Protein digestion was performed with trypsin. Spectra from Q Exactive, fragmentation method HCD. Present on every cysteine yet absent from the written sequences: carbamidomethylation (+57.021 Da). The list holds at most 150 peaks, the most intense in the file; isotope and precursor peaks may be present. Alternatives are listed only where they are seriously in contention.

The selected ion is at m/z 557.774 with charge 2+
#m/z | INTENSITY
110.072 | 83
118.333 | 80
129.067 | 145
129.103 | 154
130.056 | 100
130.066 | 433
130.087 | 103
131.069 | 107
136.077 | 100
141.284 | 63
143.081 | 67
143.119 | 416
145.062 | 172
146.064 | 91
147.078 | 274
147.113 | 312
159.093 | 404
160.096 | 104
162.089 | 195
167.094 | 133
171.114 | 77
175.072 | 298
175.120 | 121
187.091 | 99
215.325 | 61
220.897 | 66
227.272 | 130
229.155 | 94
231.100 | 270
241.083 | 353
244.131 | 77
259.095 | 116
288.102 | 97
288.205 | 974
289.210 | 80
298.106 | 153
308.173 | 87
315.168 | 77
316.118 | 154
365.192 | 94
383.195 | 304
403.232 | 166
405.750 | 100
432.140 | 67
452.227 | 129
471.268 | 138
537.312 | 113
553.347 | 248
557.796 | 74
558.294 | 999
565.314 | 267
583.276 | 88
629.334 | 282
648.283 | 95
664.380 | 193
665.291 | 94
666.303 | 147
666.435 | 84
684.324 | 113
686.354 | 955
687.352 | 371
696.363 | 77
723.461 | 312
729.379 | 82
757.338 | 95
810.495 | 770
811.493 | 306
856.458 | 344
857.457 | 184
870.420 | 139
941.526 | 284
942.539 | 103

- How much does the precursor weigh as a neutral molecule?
  1113.533 Da, calculated as (m/z − 1.00728) × 2.

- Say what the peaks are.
  * 175.120 = y1+ +R
* 288.205 = y2+ +L
* 403.232 = y3+ +N[+0.9840]
* 629.334 = y5+ +PE
* 315.168 = y5++
* 686.354 = y6+ +G
* 856.458 = y8+ +GI
* 259.095 = b2+ +EE
* 316.118 = b3+ +G
* 583.276 = b6+ +IGP
* 241.083 = b2-H2O+
* 298.106 = b3-H2O+
* 231.100 = a2+
* 289.210 = y2+ 13C
* 687.352 = y6+ 13C
* 857.457 = y8+ 13C

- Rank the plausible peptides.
  EEGIGPEN[+0.9840]LR - 99%

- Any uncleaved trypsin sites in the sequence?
  There are none.

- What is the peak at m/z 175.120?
  Assignment for m/z 175.120: y1+, i.e. the last residue (R), charge 1+.